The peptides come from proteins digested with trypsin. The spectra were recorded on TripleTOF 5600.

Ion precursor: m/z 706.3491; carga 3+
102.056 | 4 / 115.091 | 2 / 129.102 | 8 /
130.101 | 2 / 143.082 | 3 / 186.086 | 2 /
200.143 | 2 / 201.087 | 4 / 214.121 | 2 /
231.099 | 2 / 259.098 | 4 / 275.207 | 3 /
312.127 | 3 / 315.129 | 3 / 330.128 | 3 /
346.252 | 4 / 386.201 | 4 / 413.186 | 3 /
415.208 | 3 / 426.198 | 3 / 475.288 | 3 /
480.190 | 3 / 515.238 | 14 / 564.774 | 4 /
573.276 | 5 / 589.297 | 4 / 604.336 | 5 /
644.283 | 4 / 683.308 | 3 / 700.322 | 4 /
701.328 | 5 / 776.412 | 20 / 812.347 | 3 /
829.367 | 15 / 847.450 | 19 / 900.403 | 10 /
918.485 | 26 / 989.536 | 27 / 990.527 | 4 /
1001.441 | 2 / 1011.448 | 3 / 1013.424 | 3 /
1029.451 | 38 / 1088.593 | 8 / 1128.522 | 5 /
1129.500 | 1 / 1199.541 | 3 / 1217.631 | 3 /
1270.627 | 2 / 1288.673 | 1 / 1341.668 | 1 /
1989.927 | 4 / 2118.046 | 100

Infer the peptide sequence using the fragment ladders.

The uncharged mass of the precursor at m/z 706.3491 (3+) is 2116.025 Da.

y ladder, starting at 19.018 for water plus a proton, read from the C-terminus:
y2 275.207: +256.189 = perhaps K + K
y3 346.252: +71.045 = A
y4 475.288: +129.036 = E
y5 604.336: +129.048 = E
y7 776.412: +172.076 = a mass that would fit A + T
y8 847.450: +71.038 = A
y9 918.485: +71.035 = A
y10 989.536: +71.051 = A
y11 1088.593: +99.057 = V
y12 1217.631: +129.038 = E
y13 1288.673: +71.042 = A
Difference between MH+ and the last y ion: 828.36 = a stretch of undetermined residues

The b ladder begins at 1.007 (a proton) and is read from the N-terminus:
b 386.201: +385.194 = a stretch of undetermined residues
b 515.238: +129.037 = E
b 700.322: +185.084 = a mass that would fit A + N, or G + Q
b 829.367: +129.045 = E
b 900.403: +71.036 = A
b 1029.451: +129.048 = E
b 1128.522: +99.071 = V
b 1199.541: +71.019 = A

Sequence with mass gaps: [gap 385.194]E[gap 185.084]EAEVAAA[gap 172.076]EEA[gap 256.189].

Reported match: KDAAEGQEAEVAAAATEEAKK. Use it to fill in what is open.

385.194 Da is KDAA, whose residues add up to 385.196.
185.084 Da is GQ, whose residues add up to 185.080.
172.076 Da is AT, whose residues add up to 172.085.
256.189 Da is KK, whose residues add up to 256.190.
The peptide's calculated mass is 2116.028 Da.

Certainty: very high
Identified fragments: 102.056: immonium E, 129.102: y1-H2O, 143.082: int. AA, 186.086: int. GQ, 201.087: int. AE, 231.099: int. TE, 275.207: y2, 315.129: int. EGQ, 330.128: int. EAE, 346.252: y3, 386.201: b4, 475.288: y4, 515.238: b5, 604.336: y5, 683.308: b7-NH3, 700.322: b7, 776.412: y7, 812.347: b8-NH3, 829.367: b8, 847.450: y8, 900.403: b9, 918.485: y9, 989.536: y10, 1011.448: b10-H2O, 1029.451: b10, 1088.593: y11, 1128.522: b11, 1199.541: b12, 1217.631: y12, 1288.673: y13